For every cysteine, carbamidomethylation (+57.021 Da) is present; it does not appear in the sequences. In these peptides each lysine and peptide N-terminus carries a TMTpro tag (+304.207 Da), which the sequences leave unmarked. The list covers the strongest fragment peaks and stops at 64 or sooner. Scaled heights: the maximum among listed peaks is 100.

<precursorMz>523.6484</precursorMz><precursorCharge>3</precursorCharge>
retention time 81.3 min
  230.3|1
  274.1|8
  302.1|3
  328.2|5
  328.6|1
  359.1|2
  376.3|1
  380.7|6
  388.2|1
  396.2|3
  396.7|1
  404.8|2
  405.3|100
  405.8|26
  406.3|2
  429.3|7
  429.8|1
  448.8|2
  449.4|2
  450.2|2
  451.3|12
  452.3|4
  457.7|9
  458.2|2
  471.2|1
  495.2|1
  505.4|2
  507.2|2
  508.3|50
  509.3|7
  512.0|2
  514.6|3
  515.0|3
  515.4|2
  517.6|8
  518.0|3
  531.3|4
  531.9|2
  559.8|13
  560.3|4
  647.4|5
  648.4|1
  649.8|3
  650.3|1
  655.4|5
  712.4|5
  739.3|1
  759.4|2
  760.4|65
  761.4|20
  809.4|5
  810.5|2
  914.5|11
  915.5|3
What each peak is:
451.3,y1
508.3,y2
655.4,y3
328.2,y3^2+
712.4,y4
809.4,y5
405.3,y5^2+
647.4,b3
760.4,b4
380.7,b4^2+
429.3,b5^2+
914.5,b6
457.7,b6^2+
531.3,b7^2+
559.8,b8^2+
517.6,parent-18^3+
452.3,y1 isotope
509.3,y2 isotope
648.4,b3 isotope
761.4,b4 isotope
810.5,y5 isotope
915.5,b6 isotope
What it could be: {"LNDLPGFGK": "99%"}
Modified residues: only the fixed ones | Molecular formula: C60[13C]14H119N13[15N]4O19 | Error: +0.9 ppm | Backbone bonds with an ion: 6 of 8 | Source protein: HhH-GPD domain-containing protein (KY5_3917c, A0A291QBV4) | Order not fixed by the main ion series: L1-D3

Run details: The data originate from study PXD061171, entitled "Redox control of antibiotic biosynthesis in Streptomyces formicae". The sample was sourced from Streptomyces formicae. The proteins had been digested by trypsin. Instrument: Orbitrap Eclipse; fragmentation: CID. MS2 resolution: low (0.5 m/z tolerance).